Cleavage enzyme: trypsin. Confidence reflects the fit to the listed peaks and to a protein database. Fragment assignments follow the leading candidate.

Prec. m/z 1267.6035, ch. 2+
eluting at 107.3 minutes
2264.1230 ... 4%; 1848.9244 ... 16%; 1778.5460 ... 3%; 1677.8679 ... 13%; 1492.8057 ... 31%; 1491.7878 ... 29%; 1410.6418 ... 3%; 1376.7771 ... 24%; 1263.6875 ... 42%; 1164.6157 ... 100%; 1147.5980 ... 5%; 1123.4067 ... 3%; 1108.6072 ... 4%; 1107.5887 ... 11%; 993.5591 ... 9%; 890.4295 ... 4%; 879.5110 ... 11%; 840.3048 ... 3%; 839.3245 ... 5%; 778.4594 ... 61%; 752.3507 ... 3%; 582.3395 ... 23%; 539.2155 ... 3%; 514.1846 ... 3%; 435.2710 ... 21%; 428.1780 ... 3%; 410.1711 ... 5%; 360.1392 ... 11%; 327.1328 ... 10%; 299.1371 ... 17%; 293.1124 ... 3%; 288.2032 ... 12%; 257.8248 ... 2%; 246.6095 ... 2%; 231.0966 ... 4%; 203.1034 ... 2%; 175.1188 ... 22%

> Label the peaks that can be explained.
m/z 175.1188: y1 +R
m/z 288.2032: y2 +I
m/z 435.2710: y3 +F
m/z 582.3395: y4 +F
m/z 778.4594: y6 +PV
m/z 879.5110: y7 +T
m/z 993.5591: y8 +N
m/z 1107.5887: y9 +N
m/z 1164.6157: y10 +G
m/z 1263.6875: y11 +V
m/z 1376.7771: y12 +L
m/z 1491.7878: y13 +D
m/z 1677.8679: y14 +W
m/z 1848.9244: y16 +GN
m/z 327.1328: b2 +YY
m/z 428.1780: b3 +T
m/z 1147.5980: y10-NH3
m/z 410.1711: b3-H2O
m/z 539.2155: b4-H2O
m/z 839.3245: b7-H2O
m/z 840.3048: b7-NH3
m/z 299.1371: a2
m/z 203.1034: int(TE-CO)
m/z 231.0966: int(TE)
m/z 360.1392: int(TEE)

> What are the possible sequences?
YYTEEGNWDLVGNNTPVFFIR 99%

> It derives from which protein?
Catalase (katA, P77872, Helicobacter pylori), residues 117 to 137.

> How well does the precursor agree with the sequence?
The mass error is +0.4 ppm, as the calculated m/z is 1267.6030.

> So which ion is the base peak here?
The ion observed at m/z 1164.6157 is y10. It represents the last 10 residues (GNNTPVFFIR), charge 1+.